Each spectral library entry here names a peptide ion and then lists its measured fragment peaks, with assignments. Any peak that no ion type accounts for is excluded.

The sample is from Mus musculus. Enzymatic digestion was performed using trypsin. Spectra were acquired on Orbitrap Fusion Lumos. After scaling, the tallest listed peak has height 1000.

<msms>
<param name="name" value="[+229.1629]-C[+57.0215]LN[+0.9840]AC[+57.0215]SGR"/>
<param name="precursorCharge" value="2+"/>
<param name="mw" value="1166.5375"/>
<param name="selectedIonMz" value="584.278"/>
<mzs>158.0928 175.1194 230.1708 302.1467 362.2070 390.2018 503.2859 550.2413 618.3132 665.2686 689.3500</mzs>
<intensities>257 586 807 113 169 282 133 1000 522 224 185</intensities>
<assignment>"y1-17" "y1" "tag ion" "y3-17" "a1" "b1" "b2" "y5" "b3" "y6" "b4"</assignment>
</msms>
Est. probability: 0.99

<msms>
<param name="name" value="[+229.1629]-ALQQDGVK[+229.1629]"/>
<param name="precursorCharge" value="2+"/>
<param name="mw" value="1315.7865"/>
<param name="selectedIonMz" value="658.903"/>
<mzs>230.1707 273.2130 301.2081 376.2769 386.2978 414.2927 532.3674 542.3516 647.3947 758.4280 775.4547 785.4387 842.4603 903.5135 913.5349 941.5284 1016.5981</mzs>
<intensities>1000 205 408 377 73 217 499 197 113 60 98 291 94 87 88 58 88</intensities>
<assignment>"tag ion" "a1" "b1" "y1" "a2" "b2" "y3" "b3" "y4" "y5-17" "y5" "b5" "b6" "y6" "a7" "b7" "y7"</assignment>
</msms>
Est. probability: 0.99